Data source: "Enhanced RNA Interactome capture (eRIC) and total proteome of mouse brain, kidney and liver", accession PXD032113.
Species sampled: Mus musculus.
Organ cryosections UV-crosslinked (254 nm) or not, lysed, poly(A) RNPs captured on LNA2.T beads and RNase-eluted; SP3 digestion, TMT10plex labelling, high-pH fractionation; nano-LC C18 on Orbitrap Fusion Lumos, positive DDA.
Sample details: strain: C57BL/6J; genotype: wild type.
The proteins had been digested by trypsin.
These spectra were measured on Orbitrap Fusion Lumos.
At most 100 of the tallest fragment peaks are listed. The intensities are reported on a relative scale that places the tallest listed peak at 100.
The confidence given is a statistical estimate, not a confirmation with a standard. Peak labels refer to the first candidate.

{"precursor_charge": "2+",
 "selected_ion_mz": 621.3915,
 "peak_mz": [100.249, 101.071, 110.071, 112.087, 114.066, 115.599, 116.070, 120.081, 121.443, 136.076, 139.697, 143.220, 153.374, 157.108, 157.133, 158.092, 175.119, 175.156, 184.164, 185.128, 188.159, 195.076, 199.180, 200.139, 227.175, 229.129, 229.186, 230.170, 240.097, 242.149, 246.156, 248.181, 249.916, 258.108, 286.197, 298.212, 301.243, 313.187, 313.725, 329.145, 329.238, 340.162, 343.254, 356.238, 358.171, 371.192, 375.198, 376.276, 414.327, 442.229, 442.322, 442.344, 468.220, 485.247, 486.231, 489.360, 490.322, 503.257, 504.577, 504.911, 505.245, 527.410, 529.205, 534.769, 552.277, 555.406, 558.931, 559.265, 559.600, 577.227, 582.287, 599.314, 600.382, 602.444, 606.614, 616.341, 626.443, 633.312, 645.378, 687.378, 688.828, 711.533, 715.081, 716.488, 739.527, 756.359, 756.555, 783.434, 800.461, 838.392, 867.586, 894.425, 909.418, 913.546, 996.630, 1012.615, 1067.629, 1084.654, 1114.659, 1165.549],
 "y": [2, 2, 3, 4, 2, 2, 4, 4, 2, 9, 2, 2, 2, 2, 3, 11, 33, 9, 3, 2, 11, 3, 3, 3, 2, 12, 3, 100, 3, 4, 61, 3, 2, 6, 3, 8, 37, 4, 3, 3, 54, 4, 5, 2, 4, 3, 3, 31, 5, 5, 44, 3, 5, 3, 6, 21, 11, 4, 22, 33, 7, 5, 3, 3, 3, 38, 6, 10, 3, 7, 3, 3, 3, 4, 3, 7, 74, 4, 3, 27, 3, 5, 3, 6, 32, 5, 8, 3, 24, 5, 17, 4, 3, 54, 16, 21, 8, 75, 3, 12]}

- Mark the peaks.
  175.12 y1, 246.16 y2, 375.20 y3, 503.26 y4, 616.34 y5, 687.38 y6, 800.46 y7, 913.55 y8, 329.24 b1, 442.32 b2, 555.41 b3, 626.44 b4, 739.53 b5, 867.59 b6, 996.63 b7, 157.11 y1-H2O, 158.09 y1-NH3, 229.13 y2-NH3, 358.17 y3-NH3, 485.25 y4-H2O, 486.23 y4-NH3, 599.31 y5-NH3, 783.43 y7-NH3, 301.24 a1, 414.33 a2, 527.41 a3, 711.53 a5, 157.13 internal IA-CO, 185.13 internal IA, 199.18 internal LI-CO, 227.18 internal LI, 240.10 internal QE-H2O, 242.15 internal LQ, 258.11 internal QE, 298.21 internal LIA, 313.19 internal ALQ, 329.15 internal QEA, 371.19 internal LQE, 442.23 internal ALQE, 101.07 Imm-Q, 112.09 Imm-R-NH3, 230.17 tag ion

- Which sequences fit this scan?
  [+229.1629]-VLIALQEAR (99%)

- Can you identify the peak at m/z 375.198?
  mz=375.198; ion=y3; description=the last 3 residues (EAR), charge 1+

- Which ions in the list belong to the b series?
  b1, b2, b3, b4, b5, b6 and b7.

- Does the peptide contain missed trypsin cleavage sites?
  It has none.

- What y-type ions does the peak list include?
  y1, y2, y3, y4, y5, y6, y7 and y8.